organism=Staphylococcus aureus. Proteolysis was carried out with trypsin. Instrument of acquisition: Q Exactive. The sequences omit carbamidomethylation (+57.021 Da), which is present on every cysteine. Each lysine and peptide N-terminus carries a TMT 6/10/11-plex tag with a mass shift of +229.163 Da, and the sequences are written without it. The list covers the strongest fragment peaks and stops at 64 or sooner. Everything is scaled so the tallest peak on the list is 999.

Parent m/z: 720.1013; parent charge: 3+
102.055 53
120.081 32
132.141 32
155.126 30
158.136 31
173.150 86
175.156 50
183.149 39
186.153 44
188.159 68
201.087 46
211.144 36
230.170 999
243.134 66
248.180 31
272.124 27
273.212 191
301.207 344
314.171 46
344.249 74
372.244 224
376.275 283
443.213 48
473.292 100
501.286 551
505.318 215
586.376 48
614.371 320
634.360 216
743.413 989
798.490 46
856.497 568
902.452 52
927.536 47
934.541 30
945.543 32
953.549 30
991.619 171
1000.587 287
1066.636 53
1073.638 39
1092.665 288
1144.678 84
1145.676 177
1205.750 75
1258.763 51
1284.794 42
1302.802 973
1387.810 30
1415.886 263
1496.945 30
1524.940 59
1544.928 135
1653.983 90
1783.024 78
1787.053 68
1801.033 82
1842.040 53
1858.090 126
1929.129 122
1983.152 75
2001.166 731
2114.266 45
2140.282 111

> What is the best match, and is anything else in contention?
AAELELPLTKEEK (secure, 99%)

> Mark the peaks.
ion	m/z
y1	376.275
y2	505.318
y3	634.360
y4	991.619
y5	1092.665
y6	1205.750
y7	1302.802
y8	1415.886
y9	1544.928
y11	1787.053
y12	1858.090
b1	301.207
b2	372.244
b3	501.286
b4	614.371
b5	743.413
b6	856.497
b7	953.549
b8	1066.636
b10	1524.940
b11	1653.983
b12	1783.024
y7-H2O	1284.794
a1	273.212
a2	344.249
a3	473.292
a4	586.376
a10	1496.945
internal-LP-CO	183.149
internal-AE	201.087
internal-LP	211.144
internal-EL	243.134
internal-AEL	314.171
internal-AELE	443.213
internal-PLTKE	798.490
internal-PLTKEE	927.536
imm. E	102.055
tag ion	230.170

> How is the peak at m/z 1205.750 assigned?
The ion at m/z 1205.750 is y6, corresponding to the last 6 residues (LTKEEK), charge 1+.

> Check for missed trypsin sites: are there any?
Count: 1. Location: after K10.

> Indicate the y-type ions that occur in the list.
y1, y2, y3, y4, y5, y6, y7, y8, y9, y11 and y12.